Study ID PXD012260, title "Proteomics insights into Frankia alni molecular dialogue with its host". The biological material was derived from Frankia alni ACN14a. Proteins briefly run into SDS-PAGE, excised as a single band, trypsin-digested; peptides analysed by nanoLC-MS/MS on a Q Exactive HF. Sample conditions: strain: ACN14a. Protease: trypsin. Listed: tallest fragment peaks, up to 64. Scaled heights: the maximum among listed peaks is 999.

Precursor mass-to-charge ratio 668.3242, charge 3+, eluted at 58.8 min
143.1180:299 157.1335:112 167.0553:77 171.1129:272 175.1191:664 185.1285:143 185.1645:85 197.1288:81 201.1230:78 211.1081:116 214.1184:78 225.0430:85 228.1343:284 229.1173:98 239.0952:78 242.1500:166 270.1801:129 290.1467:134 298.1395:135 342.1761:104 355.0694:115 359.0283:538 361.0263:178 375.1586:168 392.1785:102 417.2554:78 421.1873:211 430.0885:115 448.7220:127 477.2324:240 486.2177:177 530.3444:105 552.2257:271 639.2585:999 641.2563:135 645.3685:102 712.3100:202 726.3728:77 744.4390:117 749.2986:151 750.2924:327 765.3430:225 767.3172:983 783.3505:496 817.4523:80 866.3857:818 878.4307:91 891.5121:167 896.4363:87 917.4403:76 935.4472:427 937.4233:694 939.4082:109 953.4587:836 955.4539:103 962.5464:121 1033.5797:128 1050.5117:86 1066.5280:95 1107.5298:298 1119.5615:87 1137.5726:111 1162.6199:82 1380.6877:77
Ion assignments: 175.12 (y1); 290.15 (y2); 421.19 (y3); 552.23 (y4); 639.26 (y5); 767.32 (y6); 866.39 (y7); 937.42 (y8); 1050.51 (y9); 1107.53 (y10); 486.22 (b5); 712.31 (b7); 783.35 (b8); 896.44 (b9); 953.46 (b10); 1137.57 (b12); 749.30 (y6-H2O); 750.29 (y6-NH3); 375.16 (y6-H2O 2+); 765.34 (b8-H2O); 878.43 (b9-H2O); 935.45 (b10-H2O); 1119.56 (b12-H2O); 171.11 (a2); 157.13 (int. AL-CO); 185.13 (int. AL); 242.15 (int. ALG); 298.14 (int. APE)
Top candidate: TPTDAPEALGLAVQSMMDR
Confidence: 0.98
Modifications: none | Formula: C83H139N23O30S2 | Precursor error: +0.4 ppm | Intensity explained: 67% | Bond coverage: 13 of 18 | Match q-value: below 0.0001 | Measured neutral mass: 2001.951 Da
Likely also present: VQNVLASMEAAFVDIGKGR, charge 3, m/z 669.02; its peaks: 228.13 (b2); 342.18 (b3); 417.26 (y4); 530.34 (y5); 645.37 (y6); 744.44 (y7); 962.55 (y9); 1033.58 (y10); 1162.62 (y11); 1380.69 (y13)